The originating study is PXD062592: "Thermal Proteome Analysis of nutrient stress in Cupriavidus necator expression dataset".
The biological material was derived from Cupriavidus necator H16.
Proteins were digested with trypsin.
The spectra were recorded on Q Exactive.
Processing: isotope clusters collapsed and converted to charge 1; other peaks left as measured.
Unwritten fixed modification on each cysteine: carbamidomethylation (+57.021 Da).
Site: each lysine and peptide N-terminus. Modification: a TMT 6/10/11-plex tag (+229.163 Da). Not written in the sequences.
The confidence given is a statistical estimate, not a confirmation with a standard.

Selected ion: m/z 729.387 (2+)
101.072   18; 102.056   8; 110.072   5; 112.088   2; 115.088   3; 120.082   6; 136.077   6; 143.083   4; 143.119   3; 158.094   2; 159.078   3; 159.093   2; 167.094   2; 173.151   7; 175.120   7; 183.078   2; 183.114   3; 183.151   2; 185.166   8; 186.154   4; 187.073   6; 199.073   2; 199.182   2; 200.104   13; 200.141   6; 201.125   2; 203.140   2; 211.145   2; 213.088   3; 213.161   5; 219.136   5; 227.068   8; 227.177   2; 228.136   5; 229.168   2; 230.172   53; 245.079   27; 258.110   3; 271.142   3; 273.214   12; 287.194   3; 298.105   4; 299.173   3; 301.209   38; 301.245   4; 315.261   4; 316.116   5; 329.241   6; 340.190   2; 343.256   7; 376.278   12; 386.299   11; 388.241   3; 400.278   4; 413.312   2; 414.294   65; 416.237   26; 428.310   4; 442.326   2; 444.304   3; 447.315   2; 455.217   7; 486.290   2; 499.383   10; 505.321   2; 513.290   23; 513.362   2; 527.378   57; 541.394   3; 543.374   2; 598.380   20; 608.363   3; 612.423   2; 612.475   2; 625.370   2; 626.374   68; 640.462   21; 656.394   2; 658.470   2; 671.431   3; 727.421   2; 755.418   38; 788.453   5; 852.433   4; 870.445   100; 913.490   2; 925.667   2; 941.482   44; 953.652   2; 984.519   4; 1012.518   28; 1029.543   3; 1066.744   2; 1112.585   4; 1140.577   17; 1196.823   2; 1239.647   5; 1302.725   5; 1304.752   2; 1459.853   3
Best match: GEPIEDAAQVIS (confidence 99%)
Formula: C60[13C]4H105N14[15N]O23
Calculated monoisotopic mass: 1456.7612 Da
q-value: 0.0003
Precursor neutral mass: 1456.759 Da
Peptide ends: one end was not made by the enzyme
Order taken from the database: I11-S12
Fragment assignments:
219.136: y2
287.194: b1
416.237: b2
513.290: b3
626.374: b4
755.418: b5
870.445: b6
941.482: b7
1012.518: b8
1140.577: b9
1239.647: b10
201.125: y2-H2O
608.363: b4-H2O
852.433: b6-H2O
388.241: a2
598.380: a4
727.421: a5
913.490: a7
984.519: a8
1112.585: a9
258.110: internal DAA
271.142: internal AAQ
298.105: internal EDA-H2O
299.173: internal AQV
316.116: internal EDA
340.190: internal EPI
455.217: internal PIED
101.072: imm. Q
102.056: imm. E
230.172: whole tag